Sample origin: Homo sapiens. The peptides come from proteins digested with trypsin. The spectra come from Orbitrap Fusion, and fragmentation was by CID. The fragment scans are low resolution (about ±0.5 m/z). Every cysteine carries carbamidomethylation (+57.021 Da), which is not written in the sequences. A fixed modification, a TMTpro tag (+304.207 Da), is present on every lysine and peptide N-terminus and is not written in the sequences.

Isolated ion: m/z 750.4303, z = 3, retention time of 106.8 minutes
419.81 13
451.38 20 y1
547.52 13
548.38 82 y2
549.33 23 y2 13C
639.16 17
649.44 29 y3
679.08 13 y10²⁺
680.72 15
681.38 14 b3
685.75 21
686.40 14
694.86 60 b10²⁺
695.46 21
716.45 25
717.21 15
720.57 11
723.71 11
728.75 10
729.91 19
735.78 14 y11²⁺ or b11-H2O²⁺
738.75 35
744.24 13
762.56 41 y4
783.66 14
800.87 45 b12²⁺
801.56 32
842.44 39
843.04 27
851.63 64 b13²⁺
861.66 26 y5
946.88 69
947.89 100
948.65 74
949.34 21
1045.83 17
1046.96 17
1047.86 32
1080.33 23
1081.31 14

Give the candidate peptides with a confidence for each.
SCEVIIGSTHVLTPK (prob. 99%)